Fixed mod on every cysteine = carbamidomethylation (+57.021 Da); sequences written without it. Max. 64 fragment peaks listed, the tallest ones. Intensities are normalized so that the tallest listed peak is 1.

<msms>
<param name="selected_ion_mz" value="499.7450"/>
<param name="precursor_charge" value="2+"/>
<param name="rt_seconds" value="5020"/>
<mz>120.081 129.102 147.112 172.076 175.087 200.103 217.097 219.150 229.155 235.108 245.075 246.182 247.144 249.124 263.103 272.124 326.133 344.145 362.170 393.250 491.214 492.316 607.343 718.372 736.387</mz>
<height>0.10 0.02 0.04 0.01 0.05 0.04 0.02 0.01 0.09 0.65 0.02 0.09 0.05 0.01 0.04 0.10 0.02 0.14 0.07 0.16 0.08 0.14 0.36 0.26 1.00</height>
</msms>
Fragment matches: y1 147.112, y2 246.182, y3 393.250, y4 492.316, y5 607.343, y6 736.387, b2 263.103, y1-H2O 129.102, y2-NH3 229.155, y6-H2O 718.372, a2 235.108, internal-VF-CO 219.150, internal-ED 245.075, internal-VF 247.144, internal-EDV-H2O 326.133, internal-EDV 344.145, internal-DVF 362.170, internal-FEDV 491.214, F immonium 120.081
Ranked matches:
1. DFEDVFVK - very strong
Precursor error: -0.2 ppm
Bond coverage: 6 of 7
Source protein: NADH dehydrogenase [ubiquinone] 1 alpha subcomplex subunit 9, mitochondrial (NDUFA9, Q16795)
Measured neutral mass: 997.475 Da
Termini: one end was not made by the enzyme

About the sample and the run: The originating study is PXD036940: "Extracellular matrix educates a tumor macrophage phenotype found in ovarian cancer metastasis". Origin (species): Homo sapiens. Sample conditions: clinical group: ovarian cancer metastasis; extract: ECM enrichment, urea solubilization, trypsin digest. Enzyme used for proteolysis: trypsin. Measurements were performed with Q Exactive as the instrument.